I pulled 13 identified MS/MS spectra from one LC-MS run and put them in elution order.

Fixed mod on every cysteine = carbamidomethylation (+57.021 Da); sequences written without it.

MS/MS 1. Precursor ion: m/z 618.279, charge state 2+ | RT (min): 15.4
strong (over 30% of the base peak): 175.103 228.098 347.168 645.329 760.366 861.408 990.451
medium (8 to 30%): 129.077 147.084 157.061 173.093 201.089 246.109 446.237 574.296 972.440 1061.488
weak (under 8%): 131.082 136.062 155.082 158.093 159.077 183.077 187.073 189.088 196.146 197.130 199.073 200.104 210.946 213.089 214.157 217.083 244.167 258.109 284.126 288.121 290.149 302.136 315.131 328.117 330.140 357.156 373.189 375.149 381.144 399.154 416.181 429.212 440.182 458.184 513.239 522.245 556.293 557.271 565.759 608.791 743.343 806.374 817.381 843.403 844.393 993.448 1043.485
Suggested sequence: SSAETDAQVGDR
Certainty: confident
Modifications: none; Molecular formula: C47H78N16O23; Organism: Brucella abortus; Observed mass: 1234.543 Da
Fragment assignments: {"131.082": "internal SA-CO", "157.061": "b2-H2O", "158.093": "y1-NH3", "159.077": "internal SA", "173.093": "internal AE-CO", "183.077": "internal AE-H2O", "187.073": "internal DA", "189.088": "internal TD-CO", "199.073": "internal TD-H2O", "200.104": "internal AQ", "201.089": "internal AE", "217.083": "internal TD", "228.098": "b3-H2O", "246.109": "b3", "284.126": "internal AET-H2O", "288.121": "internal SAE", "290.149": "y2", "302.136": "internal AET", "315.131": "internal DAQ", "330.140": "y3-NH3", "347.168": "y3", "375.149": "b4", "416.181": "internal TDAQ", "429.212": "y4-NH3", "446.237": "y4", "458.184": "b5-H2O", "522.245": "y10-H2O²⁺", "557.271": "y5-NH3", "565.759": "y11-H2O²⁺", "574.296": "y5", "645.329": "y6", "760.366": "y7", "843.403": "y8-H2O", "861.408": "y8", "972.440": "y9-H2O", "990.451": "y9", "1043.485": "y10-H2O", "1061.488": "y10"}

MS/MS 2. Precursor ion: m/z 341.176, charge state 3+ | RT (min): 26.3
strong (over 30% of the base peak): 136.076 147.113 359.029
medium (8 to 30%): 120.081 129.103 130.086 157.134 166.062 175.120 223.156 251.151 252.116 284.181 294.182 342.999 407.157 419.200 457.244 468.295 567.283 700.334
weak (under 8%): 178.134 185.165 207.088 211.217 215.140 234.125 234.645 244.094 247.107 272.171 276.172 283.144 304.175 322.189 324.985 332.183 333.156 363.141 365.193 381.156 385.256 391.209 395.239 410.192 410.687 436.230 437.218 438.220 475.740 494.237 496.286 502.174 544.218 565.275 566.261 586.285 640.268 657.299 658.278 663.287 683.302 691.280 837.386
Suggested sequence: ALHNEYFK
Certainty: confident
Modifications: none; Molecular formula: C48H68N12O13; Organism: Brucella abortus; Observed mass: 1020.506 Da
Fragment assignments: {"120.081": "F immonium", "129.103": "y1-H2O", "130.086": "y1-NH3", "136.076": "Y immonium", "147.113": "y1", "157.134": "a2", "276.172": "y2-H2O", "283.144": "b5²⁺", "294.182": "y2", "304.175": "b3-H2O", "322.189": "b3", "363.141": "internal HNE-H2O", "365.193": "internal LHN", "381.156": "internal HNE", "407.157": "internal NEY", "410.192": "y6-H2O²⁺", "410.687": "y6-NH3²⁺", "419.200": "y6²⁺", "436.230": "b4", "457.244": "y3", "475.740": "y7²⁺", "494.237": "internal LHNE", "544.218": "internal HNEY", "565.275": "b5", "586.285": "y4", "683.302": "y5-NH3", "700.334": "y5", "837.386": "y6"}

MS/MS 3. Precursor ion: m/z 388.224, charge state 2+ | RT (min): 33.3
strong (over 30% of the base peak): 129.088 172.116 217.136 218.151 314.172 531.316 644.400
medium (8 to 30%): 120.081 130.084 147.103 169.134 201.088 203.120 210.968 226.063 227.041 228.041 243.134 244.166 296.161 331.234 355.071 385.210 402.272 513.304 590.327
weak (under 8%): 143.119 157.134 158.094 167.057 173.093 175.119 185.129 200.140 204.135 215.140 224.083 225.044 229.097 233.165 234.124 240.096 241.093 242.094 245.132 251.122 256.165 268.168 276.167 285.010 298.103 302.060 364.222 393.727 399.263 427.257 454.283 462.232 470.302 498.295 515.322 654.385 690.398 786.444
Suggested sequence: MLEALAK
Certainty: confident
Modifications: none; Molecular formula: C34H62N8O10S; Organism: Brucella abortus; Observed mass: 774.433 Da
Fragment assignments: {"130.084": "y1-NH3", "157.134": "internal AL-CO", "173.093": "internal EA-CO", "185.129": "internal AL", "200.140": "y2-H2O", "201.088": "internal EA", "215.140": "internal LE-CO", "217.136": "a2", "218.151": "y2", "243.134": "internal LE", "245.132": "b2", "256.165": "internal ALA", "296.161": "internal LEA-H2O", "314.172": "internal LEA", "331.234": "y3", "385.210": "internal EALA", "402.272": "y4", "427.257": "internal LEAL", "513.304": "y5-H2O", "531.316": "y5", "644.400": "y6"}

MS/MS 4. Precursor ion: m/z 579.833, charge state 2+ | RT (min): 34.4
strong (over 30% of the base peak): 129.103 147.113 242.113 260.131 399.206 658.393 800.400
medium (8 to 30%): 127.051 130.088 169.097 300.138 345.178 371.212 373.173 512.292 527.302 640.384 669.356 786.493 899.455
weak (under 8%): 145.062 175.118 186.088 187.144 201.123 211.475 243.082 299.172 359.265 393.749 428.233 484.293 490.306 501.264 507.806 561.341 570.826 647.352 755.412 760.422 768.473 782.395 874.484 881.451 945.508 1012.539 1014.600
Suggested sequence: GSDLKPAMVIK
Certainty: confident
Modifications: none; Molecular formula: C51H91N13O15S; Organism: Brucella abortus; Observed mass: 1157.651 Da
Fragment assignments: {"127.051": "b2-H2O", "129.103": "y1-H2O", "130.088": "y1-NH3", "145.062": "b2", "147.113": "y1", "169.097": "internal PA", "300.138": "internal PAM", "345.178": "a4", "359.265": "y3", "373.173": "b4", "393.749": "y7²⁺", "399.206": "internal PAMV", "428.233": "internal KPAM", "490.306": "y4", "501.264": "b5", "507.806": "y9²⁺", "512.292": "internal PAMVI", "561.341": "y5", "570.826": "precursor-H2O²⁺", "658.393": "y6", "669.356": "b7", "782.395": "b8-H2O", "786.493": "y7", "800.400": "b8", "881.451": "b9-H2O", "899.455": "b9", "1012.539": "b10", "1014.600": "y9"}

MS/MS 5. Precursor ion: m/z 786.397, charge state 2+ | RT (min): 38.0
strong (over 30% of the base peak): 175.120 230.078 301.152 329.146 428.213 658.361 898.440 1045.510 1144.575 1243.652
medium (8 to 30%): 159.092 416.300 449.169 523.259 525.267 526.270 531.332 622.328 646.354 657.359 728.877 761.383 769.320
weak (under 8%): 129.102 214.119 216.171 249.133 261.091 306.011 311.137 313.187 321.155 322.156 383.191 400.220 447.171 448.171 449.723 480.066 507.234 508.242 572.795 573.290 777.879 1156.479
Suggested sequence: DGGVVVFHDDDLKR
Certainty: confident
Modifications: none; Molecular formula: C68H106N20O23; Organism: Brucella abortus; Observed mass: 1570.779 Da
Fragment assignments: {"175.120": "y1", "214.119": "internal GGV", "230.078": "b3", "301.152": "a4", "311.137": "b4-H2O", "313.187": "internal GGVV", "329.146": "b4", "400.220": "a5", "416.300": "y3", "428.213": "b5", "449.723": "y7²⁺", "523.259": "y8²⁺", "531.332": "y4", "572.795": "y9²⁺", "622.328": "y10²⁺", "646.354": "y5", "728.877": "y13²⁺", "761.383": "y6", "777.879": "precursor-NH3²⁺", "898.440": "y7", "1045.510": "y8", "1144.575": "y9", "1156.479": "b11", "1243.652": "y10"}

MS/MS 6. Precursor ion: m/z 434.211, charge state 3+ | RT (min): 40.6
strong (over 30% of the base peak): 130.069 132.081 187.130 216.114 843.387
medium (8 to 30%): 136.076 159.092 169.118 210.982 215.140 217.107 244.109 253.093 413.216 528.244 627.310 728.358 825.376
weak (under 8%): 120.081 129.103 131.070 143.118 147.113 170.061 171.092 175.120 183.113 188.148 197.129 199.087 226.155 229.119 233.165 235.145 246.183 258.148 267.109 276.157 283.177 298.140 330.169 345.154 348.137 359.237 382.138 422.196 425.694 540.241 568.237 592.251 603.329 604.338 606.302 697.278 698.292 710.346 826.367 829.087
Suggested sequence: GWTLDTVDHEK
Certainty: confident
Modifications: none; Molecular formula: C57H85N15O20; Organism: Brucella abortus; Observed mass: 1299.611 Da
Fragment assignments: {"129.103": "y1-H2O", "130.069": "y2-NH3²⁺", "147.113": "y1", "159.092": "W immonium", "197.129": "internal TL-H2O", "215.140": "internal TL", "216.114": "a2", "229.119": "internal LD", "244.109": "b2", "253.093": "internal DH", "258.148": "y2-H2O", "267.109": "internal HE", "276.157": "y2", "330.169": "internal TLD", "345.154": "b3", "382.138": "internal DHE", "413.216": "y3", "422.196": "y7²⁺", "528.244": "y4", "627.310": "y5", "710.346": "y6-H2O", "728.358": "y6", "825.376": "y7-H2O", "826.367": "y7-NH3", "843.387": "y7"}

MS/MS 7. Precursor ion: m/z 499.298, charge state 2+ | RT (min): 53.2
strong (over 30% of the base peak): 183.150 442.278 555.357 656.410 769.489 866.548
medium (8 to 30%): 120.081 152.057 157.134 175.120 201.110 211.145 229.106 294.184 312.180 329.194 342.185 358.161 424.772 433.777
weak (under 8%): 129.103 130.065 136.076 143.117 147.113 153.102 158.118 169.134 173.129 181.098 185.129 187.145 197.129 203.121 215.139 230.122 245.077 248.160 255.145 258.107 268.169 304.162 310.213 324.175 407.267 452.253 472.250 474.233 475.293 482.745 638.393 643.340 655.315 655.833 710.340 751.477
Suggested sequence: MPLTLIGPR
Certainty: confident
Modifications: none; Molecular formula: C45H80N12O11S; Organism: Brucella abortus; Observed mass: 996.581 Da
Fragment assignments: {"175.120": "y1", "183.150": "internal PL-CO", "187.145": "internal LT-CO", "197.129": "internal LT-H2O", "211.145": "internal PL", "215.139": "internal LT", "255.145": "y2-NH3", "324.175": "b3-H2O", "329.194": "y3", "342.185": "b3", "424.772": "y8-H2O²⁺", "433.777": "y8²⁺", "442.278": "y4", "555.357": "y5", "656.410": "y6", "751.477": "y7-H2O", "769.489": "y7", "866.548": "y8"}

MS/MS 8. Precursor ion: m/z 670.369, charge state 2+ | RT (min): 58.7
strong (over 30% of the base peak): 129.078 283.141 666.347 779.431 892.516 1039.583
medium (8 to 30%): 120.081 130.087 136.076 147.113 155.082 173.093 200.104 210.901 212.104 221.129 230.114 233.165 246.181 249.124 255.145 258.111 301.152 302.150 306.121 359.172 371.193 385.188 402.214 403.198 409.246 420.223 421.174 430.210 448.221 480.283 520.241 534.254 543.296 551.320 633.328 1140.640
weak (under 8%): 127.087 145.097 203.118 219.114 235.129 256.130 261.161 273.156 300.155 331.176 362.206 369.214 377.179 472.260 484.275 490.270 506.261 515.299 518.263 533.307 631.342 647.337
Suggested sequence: AGATFIIDAAYVK
Certainty: confident
Modifications: none; Molecular formula: C63H98N14O18; Organism: Brucella abortus; Observed mass: 1338.723 Da
Fragment assignments: {"120.081": "F immonium", "130.087": "y1-NH3", "136.076": "Y immonium", "145.097": "internal AT-CO", "147.113": "y1", "155.082": "internal AT-H2O", "173.093": "internal AT", "200.104": "b3", "212.104": "internal GAT-H2O", "221.129": "internal TF-CO", "230.114": "internal GAT", "233.165": "internal FI-CO", "246.181": "y2", "249.124": "internal TF", "258.111": "internal DAA", "261.161": "internal FI", "273.156": "a4", "283.141": "b4-H2O", "300.155": "internal IDA", "301.152": "b4", "362.206": "internal TFI", "371.193": "internal IDAA", "409.246": "y3", "420.223": "a5", "421.174": "internal DAAY", "430.210": "b5-H2O", "448.221": "b5", "480.283": "y4", "543.296": "b6-H2O", "551.320": "y5", "666.347": "y6", "779.431": "y7", "892.516": "y8", "1039.583": "y9", "1140.640": "y10"}

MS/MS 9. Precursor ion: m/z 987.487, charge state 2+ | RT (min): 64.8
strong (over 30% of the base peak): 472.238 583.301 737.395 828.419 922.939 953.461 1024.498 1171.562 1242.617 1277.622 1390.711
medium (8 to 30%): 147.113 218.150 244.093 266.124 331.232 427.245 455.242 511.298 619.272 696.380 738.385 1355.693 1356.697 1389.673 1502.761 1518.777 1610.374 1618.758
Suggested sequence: DAGLDFIAFASEPEHQVK
Certainty: confident
Modifications: none; Molecular formula: C89H132N22O29; Organism: Brucella abortus; Observed mass: 1972.959 Da
Fragment assignments: {"147.113": "y1", "244.093": "b3", "266.124": "internal HQ", "511.298": "y4", "619.272": "b6", "737.395": "y6", "953.461": "y8", "1024.498": "y9", "1171.562": "y10", "1242.617": "y11", "1355.693": "y12", "1356.697": "y12 13C", "1502.761": "y13"}
Further peaks fit a co-eluting peptide: GFIHQISDESGLDELLAK, charge 2, m/z 986.51; its peaks: y2 218.150, y3 331.232, b4 455.242, b5 583.301, b6 696.380

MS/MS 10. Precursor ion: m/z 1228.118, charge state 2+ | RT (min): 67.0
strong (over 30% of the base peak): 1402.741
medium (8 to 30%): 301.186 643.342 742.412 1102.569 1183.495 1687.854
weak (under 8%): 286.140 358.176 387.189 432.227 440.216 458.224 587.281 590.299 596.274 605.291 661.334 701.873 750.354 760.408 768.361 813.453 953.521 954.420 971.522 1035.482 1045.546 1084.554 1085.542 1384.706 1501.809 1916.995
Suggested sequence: ATGEVFYGEVPPYSVVVAGTMPGK
Certainty: probable
Modifications: none; Molecular formula: C113H171N25O34S; Organism: Brucella abortus; Observed mass: 2454.221 Da
Fragment assignments: {"286.140": "internal GEV", "301.186": "y3", "358.176": "internal PPY", "387.189": "internal TGEV", "432.227": "y4", "440.216": "b5-H2O", "458.224": "b5", "587.281": "b6-H2O", "590.299": "y6", "605.291": "b6", "643.342": "internal PPYSVV", "661.334": "y7", "701.873": "y14²⁺", "742.412": "y15-H2O²⁺", "750.354": "b7-H2O", "760.408": "y8", "768.361": "b7", "954.420": "b9", "1035.482": "b10-H2O", "1402.741": "y14", "1501.809": "y15", "1687.854": "y17"}

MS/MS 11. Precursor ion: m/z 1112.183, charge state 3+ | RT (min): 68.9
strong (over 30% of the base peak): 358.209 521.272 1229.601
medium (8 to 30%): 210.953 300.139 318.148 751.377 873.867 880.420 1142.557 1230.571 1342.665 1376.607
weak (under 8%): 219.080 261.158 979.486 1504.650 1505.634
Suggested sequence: MSVVDYSEHSLQQGSDASAISYVEMVYPGGK
Certainty: probable
Modifications: none; Molecular formula: C144H220N36O51S2; Organism: Brucella abortus; Observed mass: 3333.527 Da
Fragment assignments: {"219.080": "b2", "261.158": "y3", "300.139": "b3-H2O", "318.148": "b3", "358.209": "y4", "521.272": "y5", "751.377": "y7", "873.867": "b16-NH3²⁺", "880.420": "y8", "979.486": "y9", "1142.557": "y10", "1229.601": "y11", "1342.665": "y12", "1376.607": "b12", "1504.650": "b13"}

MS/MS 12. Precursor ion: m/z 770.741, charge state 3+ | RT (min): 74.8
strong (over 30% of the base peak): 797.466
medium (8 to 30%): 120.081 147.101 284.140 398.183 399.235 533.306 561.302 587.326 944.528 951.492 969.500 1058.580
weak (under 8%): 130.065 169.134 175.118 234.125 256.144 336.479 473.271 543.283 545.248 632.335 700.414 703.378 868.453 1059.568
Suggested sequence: EPVGPVAAFTPWNFPINQAVR
Certainty: probable
Modifications: none; Molecular formula: C109H160N28O28; Organism: Brucella abortus; Observed mass: 2309.201 Da
Fragment assignments: {"120.081": "F immonium", "175.118": "y1", "256.144": "internal PW-CO", "284.140": "internal PW", "398.183": "internal PWN", "399.235": "y7²⁺", "545.248": "internal PWNF", "561.302": "b6-H2O", "587.326": "y5", "632.335": "b7-H2O", "700.414": "y6", "703.378": "b8-H2O", "797.466": "y7", "868.453": "b9", "944.528": "y8", "951.492": "b10-H2O", "969.500": "b10", "1058.580": "y9"}

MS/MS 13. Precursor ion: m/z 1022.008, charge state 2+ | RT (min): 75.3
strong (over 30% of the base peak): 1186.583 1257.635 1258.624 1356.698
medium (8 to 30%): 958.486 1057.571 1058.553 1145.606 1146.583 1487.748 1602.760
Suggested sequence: EIAQNMVAEVCSFYILR
Certainty: probable
Modifications: only the fixed ones; Molecular formula: C90H143N23O27S2; Organism: Brucella abortus; Observed mass: 2042.001 Da
Fragment assignments: {"958.486": "y7", "1057.571": "y8", "1186.583": "y9", "1257.635": "y10", "1356.698": "y11", "1487.748": "y12"}

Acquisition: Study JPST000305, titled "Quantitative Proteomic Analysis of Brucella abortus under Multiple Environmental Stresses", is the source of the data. Sample from Brucella abortus. Brucella abortus was exposed for 3 h to seven single stresses (serum, nutrient starvation, acid/heat/salt/osmotic, peroxide/nitric oxide, oxygen deficiency, iron limitation, polymyxin B) and a combined multi-stress, then compared with a control grown in tryptic soy broth. Label-free proteomics quantified the proteome changes, with two biological and two technical replicates per condition. The sample: strain: 104-M; material: cells. Proteins were digested with trypsin. Instrument: Q Exactive.